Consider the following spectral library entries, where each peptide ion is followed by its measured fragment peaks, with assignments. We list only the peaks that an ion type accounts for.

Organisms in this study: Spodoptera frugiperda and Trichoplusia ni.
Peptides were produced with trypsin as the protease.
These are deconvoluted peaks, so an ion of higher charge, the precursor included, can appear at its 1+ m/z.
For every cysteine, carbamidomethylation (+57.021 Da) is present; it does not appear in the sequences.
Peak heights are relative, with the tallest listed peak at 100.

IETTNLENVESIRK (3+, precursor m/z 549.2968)
129.102 38 y1-H2O
130.086 12 y1-NH3
147.112 11 y1
200.140 9 y3-NH3^2
201.122 8 SI internal
203.103 11 TT internal
215.139 69 a2
243.134 48 b2
503.340 10 y4
541.258 21 b5-H2O
601.334 19 y10^2
632.374 55 y5
651.853 17 y11^2
693.870 11 y12-NH3^2
731.441 11 y6
757.889 19 y13-H2O^2
845.485 49 y7
974.527 87 y8
1087.604 12 y9
1143.558 10 b10
1201.648 20 y10
1403.744 100 y12
1532.788 66 y13
Estimated confidence: 0.99

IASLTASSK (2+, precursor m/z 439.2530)
129.102 6 y1-H2O
130.086 2 y1-NH3
147.113 5 y1
157.134 45 a2
173.092 2 TA internal
173.129 7 SL-CO internal
185.128 31 b2
201.123 6 SL internal
216.135 2 y2-H2O
234.146 10 y2
254.150 6 b3-H2O
272.161 6 b3
284.160 4 SLT-H2O internal
302.171 5 SLT internal
321.178 27 y3
338.187 6 y7-H2O^2
373.210 5 ASLT internal
392.215 15 y4
475.252 3 y5-H2O
493.262 35 y5
606.349 13 y6
675.366 10 y7-H2O
693.378 100 y7
746.401 12 y8-H2O
764.413 92 y8
Estimated confidence: 0.99